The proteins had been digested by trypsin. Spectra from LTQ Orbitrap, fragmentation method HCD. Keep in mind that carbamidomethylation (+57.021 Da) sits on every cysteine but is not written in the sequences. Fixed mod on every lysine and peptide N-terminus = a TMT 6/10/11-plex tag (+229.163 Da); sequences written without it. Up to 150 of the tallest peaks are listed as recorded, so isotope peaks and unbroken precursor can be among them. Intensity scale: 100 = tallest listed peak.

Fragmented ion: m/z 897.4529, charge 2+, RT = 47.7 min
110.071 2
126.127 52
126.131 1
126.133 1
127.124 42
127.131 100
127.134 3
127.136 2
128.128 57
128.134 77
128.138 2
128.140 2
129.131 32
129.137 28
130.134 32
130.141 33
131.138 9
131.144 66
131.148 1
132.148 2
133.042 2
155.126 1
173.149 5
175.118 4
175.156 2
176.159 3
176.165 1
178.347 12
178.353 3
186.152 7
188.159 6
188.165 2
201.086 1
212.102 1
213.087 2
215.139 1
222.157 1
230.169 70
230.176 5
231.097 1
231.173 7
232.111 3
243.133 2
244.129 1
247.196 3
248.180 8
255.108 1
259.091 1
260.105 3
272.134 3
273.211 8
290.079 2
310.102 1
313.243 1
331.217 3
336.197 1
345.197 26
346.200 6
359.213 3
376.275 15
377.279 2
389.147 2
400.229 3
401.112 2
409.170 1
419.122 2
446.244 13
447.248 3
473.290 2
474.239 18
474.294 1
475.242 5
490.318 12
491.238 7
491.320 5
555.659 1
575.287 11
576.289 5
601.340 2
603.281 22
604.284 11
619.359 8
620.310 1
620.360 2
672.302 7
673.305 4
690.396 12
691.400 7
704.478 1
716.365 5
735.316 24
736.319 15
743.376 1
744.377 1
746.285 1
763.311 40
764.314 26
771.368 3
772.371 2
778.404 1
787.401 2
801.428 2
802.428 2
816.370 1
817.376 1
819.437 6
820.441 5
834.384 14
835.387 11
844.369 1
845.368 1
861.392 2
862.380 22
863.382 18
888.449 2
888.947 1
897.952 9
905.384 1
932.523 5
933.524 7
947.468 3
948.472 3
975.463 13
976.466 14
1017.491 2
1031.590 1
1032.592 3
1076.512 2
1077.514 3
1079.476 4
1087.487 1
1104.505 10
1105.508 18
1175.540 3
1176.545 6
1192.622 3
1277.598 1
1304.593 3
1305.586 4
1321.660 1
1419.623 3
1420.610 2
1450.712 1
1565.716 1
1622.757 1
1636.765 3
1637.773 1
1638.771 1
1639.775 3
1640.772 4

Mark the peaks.
126.13: tag reporter, 126.13: tag reporter, 126.13: tag reporter, 127.12: tag reporter, 127.13: tag reporter, 127.13: tag reporter, 127.14: tag reporter, 128.13: tag reporter, 128.13: tag reporter, 128.14: tag reporter, 128.14: tag reporter, 129.13: tag reporter, 129.14: tag reporter, 130.13: tag reporter, 130.14: tag reporter, 131.14: tag reporter, 131.14: tag reporter, 131.15: tag reporter, 132.15: tag reporter isotope, 133.04: imm. C(cam), 201.09: int(EA), 215.14: int(LE-CO), 230.17: intact tag, 231.10: int(EE-CO), 231.17: intact tag isotope, 232.11: int(CV-CO), 243.13: int(LE), 259.09: int(EE), 260.11: int(CV), 290.08: int(EC), 345.20: b(1), 346.20: b(1) isotope, 376.28: y(1), 377.28: y(1) isotope, 389.15: int(ECV), 401.11: int(EEC-H2O), 419.12: int(EEC), 446.24: a(2), 447.25: a(2) isotope, 473.29: y(2)-NH3, 474.24: b(2), 475.24: b(2) isotope, 490.32: y(2), 491.32: y(2) isotope, 575.29: a(3), 576.29: a(3) isotope, 603.28: b(3), 604.28: b(3) isotope, 619.36: y(3), 620.36: y(3) isotope, 690.40: y(4), 691.40: y(4) isotope, 735.32: a(4), 736.32: a(4) isotope, 763.31: b(4), 764.31: b(4) isotope, 801.43: y(5)-H2O, 819.44: y(5), 820.44: y(5) isotope, 834.38: a(5), 835.39: a(5) isotope, 844.37: b(5)-H2O, 845.37: b(5)-H2O isotope, 862.38: b(5), 863.38: b(5) isotope, 888.45: parent-H2O 2+, 888.95: parent-H2O 2+ isotope, 932.52: y(6), 947.47: a(6), 948.47: a(6) isotope, 975.46: b(6), 976.47: b(6) isotope, 1031.59: y(7), 1076.51: a(7), 1077.51: a(7) isotope, 1104.51: b(7), 1175.54: b(8), 1304.59: b(9)

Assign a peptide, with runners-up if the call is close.
DEECVLEAENK - confident

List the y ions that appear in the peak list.
y1, y2, y3, y4, y5, y6 and y7.

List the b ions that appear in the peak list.
b1, b2, b3, b4, b5, b6, b7, b8 and b9.

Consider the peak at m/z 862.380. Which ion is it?
The peak at m/z 862.380 comes from b(5), that is, the first 5 residues (DEECV), charge 1+.